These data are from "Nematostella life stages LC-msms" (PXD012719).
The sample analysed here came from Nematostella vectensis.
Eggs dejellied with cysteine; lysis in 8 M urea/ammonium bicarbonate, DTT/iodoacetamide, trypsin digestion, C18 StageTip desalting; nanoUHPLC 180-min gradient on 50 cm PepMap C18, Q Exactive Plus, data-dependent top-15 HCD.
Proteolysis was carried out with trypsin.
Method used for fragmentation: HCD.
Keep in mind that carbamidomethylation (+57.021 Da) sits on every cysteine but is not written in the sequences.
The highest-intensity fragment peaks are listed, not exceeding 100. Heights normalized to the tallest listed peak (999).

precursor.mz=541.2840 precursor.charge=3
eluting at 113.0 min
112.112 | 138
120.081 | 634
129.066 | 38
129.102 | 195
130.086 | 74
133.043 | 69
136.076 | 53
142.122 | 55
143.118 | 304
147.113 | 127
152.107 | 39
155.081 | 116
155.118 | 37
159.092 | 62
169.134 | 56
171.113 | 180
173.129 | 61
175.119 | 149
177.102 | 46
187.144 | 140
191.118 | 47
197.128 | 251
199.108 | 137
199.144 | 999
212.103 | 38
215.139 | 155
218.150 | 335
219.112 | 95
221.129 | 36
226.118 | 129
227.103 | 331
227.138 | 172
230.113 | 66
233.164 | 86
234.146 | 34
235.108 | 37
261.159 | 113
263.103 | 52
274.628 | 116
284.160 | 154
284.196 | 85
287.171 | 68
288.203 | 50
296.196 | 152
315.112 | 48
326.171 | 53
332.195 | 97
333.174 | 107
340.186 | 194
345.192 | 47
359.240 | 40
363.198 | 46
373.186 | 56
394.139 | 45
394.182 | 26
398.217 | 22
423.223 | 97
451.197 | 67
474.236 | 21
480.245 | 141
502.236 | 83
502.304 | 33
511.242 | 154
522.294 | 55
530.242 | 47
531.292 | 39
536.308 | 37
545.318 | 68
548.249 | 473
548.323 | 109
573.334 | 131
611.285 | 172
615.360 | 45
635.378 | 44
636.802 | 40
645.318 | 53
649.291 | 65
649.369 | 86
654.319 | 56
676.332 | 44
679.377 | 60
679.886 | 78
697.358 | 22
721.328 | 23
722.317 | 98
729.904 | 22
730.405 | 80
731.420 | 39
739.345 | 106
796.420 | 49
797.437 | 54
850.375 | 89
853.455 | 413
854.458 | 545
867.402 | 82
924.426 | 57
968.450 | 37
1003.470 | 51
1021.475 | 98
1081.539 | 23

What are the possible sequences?
1. GILFAVPGAFTPGCSK - 0.99

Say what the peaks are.
* 120.081 = F immonium
* 129.102 = y1-H2O
* 130.086 = y1-NH3
* 133.043 = C(cam) immonium
* 143.118 = a2
* 147.113 = y1
* 171.113 = b2
* 226.118 = internal-PGA
* 234.146 = y2
* 274.628 = y5^2
* 284.196 = b3
* 315.112 = internal-PGC
* 332.195 = internal-LFA
* 373.186 = internal-PGAF
* 451.197 = y4
* 474.236 = internal-PGAFT
* 502.236 = y10-H2O^2
* 502.304 = b5
* 511.242 = y10^2
* 530.242 = y5-H2O
* 548.249 = y5
* 649.291 = y6
* 850.375 = y8-NH3
* 867.402 = y8
* 924.426 = y9
* 1003.470 = y10-H2O
* 1021.475 = y10

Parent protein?
Peroxiredoxin-5 (NEMVEDRAFT_v1g211830, A7SG98), residues 34 to 49.

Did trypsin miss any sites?
No missed cleavages.

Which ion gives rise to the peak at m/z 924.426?
The signal at m/z 924.426 corresponds to y9, namely the last 9 residues (GAFTPGCSK), charge 1+.

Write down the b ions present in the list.
b2, b3 and b5.